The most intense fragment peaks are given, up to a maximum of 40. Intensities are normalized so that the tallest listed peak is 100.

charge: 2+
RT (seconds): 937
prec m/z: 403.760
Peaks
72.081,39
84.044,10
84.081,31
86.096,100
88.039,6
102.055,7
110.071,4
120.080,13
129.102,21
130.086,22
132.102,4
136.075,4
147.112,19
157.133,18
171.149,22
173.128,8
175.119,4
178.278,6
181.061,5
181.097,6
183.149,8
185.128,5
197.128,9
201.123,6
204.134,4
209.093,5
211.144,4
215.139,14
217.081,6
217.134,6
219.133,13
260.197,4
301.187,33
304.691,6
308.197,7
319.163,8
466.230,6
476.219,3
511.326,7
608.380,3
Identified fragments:
mz,ion
147.11,y_1 +K
204.13,y_2 +G
301.19,y_3 +P
511.33,y_5 +PL
608.38,y_6 +P
304.69,y_6++
129.10,y_1-H2O
130.09,y_1-NH3
171.15,a_2
183.15,int. PL-CO
197.13,int. VP
211.14,int. PL
308.20,int. PPL
72.08,imm V
84.08,imm K-NH3
86.10,imm L/I
What it could be:
- VVPPLPGK	secure
Molecular formula: C39H67N9O9 | Calculated mass: 805.5062 Da | Share of listed intensity explained: 66% | Neutral mass: 805.505 Da | Cleavage: one end was not made by the enzyme

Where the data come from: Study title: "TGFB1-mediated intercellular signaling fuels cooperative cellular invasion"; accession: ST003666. The sample was sourced from Homo sapiens. Conditions of this sample: material: conditioned medium; strain: leader subpopulation. The proteins were cleaved with trypsin. Instrument: Thermo Orbitrap Fusion Lumos Tribrid (fragmentation by HCD).